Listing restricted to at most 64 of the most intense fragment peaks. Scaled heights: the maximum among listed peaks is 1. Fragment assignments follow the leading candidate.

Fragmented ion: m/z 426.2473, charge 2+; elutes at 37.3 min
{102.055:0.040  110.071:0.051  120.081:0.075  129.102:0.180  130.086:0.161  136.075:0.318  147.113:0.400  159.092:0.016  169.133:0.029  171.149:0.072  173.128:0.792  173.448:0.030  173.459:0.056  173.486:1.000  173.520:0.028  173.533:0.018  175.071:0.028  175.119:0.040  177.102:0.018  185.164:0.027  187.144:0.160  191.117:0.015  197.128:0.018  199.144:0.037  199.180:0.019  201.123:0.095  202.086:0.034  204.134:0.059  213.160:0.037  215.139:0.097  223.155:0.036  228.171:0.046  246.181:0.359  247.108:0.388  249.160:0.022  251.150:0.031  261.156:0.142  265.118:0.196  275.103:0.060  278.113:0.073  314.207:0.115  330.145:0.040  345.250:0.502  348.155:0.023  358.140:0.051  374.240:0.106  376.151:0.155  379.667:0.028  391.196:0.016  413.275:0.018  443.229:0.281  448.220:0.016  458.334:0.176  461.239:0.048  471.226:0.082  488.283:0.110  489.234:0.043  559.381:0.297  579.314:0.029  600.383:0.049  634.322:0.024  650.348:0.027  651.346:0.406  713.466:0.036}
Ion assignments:
102.055 a1
129.102 y1-H2O
130.086 y1-NH3
136.075 Y immonium
147.113 y1
228.171 y2-H2O
246.181 y2
265.118 a2
275.103 b2-H2O
314.207 internal TIV
345.250 y3
376.151 b3-H2O
413.275 internal TIVV
458.334 y4
489.234 b4-H2O
559.381 y5
Proposed peptide: EYTIVVK [weak]; else EYTLVVK [weak]
The I/L forms fit the peaks equally well.
Probable co-eluting peptide: SLYNLGGK (2+, m/z 426.23): b2 201.123, y2 204.134, y3 261.156, y4 374.240, y5 488.283, y6 651.346

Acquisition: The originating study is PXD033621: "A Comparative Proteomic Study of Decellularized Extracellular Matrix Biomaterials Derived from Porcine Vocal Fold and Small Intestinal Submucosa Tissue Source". Taxonomy: Sus scrofa. The sample: material: vocal fold; treatment: native (not decellularized). Enzyme: trypsin. What were the spectra measured on? Orbitrap Fusion.